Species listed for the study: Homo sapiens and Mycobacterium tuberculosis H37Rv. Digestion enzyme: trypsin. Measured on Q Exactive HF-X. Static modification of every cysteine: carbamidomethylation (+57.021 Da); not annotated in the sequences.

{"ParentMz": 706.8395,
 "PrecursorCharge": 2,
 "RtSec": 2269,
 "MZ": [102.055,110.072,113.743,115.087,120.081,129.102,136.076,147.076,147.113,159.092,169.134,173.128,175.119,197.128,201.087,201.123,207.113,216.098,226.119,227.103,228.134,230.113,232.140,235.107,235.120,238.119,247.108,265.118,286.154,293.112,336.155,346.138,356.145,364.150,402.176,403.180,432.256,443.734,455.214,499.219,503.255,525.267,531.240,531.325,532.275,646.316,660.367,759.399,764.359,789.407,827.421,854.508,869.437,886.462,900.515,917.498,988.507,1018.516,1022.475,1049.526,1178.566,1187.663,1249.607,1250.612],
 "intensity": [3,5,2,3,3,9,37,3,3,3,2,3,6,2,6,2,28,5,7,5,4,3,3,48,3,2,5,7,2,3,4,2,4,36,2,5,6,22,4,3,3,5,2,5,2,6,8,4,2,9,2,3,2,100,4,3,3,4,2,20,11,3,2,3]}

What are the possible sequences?
YAEYPEEVSLGR
Est. probability: 0.99

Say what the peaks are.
{"175.119": "y1", "232.140": "y2", "432.256": "y4", "531.325": "y5", "660.367": "y6", "789.407": "y7", "886.462": "y8", "443.734": "y8 2+", "1049.526": "y9", "525.267": "y9 2+", "1178.566": "y10", "1249.607": "y11", "235.107": "b2", "364.150": "b3", "869.437": "y8-NH3", "346.138": "b3-H2O", "207.113": "a2", "336.155": "a3", "173.128": "internal-SL-CO", "201.087": "internal-AE", "201.123": "internal-SL", "227.103": "internal-PE", "265.118": "internal-EY-CO", "293.112": "internal-EY", "356.145": "internal-PEE", "455.214": "internal-PEEV", "102.055": "Imm-E", "136.076": "Imm-Y", "1250.612": "y11 iso1"}

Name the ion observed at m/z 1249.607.
At m/z 1249.607 the ion is y11, which denotes the last 11 residues (AEYPEEVSLGR), charge 1+.

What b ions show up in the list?
b2 and b3.

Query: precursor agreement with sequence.
The calculated m/z comes out at 706.8383, for an error of +1.8 ppm.

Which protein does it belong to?
Medium/long-chain-fatty-acid--CoA ligase FadD6 (fadD6, O05307, Mycobacterium tuberculosis), residues 582 to 593.